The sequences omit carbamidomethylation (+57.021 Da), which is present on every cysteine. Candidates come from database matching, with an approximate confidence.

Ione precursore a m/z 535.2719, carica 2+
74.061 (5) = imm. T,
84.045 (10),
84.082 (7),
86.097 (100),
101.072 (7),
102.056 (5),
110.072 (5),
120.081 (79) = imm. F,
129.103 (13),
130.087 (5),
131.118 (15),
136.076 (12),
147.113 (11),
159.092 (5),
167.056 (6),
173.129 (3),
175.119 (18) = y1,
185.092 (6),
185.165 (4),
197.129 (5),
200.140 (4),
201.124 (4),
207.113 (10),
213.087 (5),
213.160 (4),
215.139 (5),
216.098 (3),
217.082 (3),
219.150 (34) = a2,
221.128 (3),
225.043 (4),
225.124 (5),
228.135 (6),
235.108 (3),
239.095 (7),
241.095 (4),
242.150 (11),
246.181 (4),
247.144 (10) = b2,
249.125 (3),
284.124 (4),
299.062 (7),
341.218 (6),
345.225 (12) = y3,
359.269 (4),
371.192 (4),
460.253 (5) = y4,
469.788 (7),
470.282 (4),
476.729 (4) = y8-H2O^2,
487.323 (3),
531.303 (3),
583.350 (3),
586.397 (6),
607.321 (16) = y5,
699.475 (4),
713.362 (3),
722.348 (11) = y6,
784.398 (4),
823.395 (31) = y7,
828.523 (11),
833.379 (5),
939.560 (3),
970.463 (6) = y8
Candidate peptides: {"VFTDFDAVR": 0.99}
Monoisotopic mass: 1068.5240 Da
Error: +4.9 ppm
Intensity explained: 37%
Bonds covered: 7 of 8
Measured neutral mass: 1068.529 Da

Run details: Proteins were subjected to digestion with trypsin. The spectra were recorded with HCD fragmentation.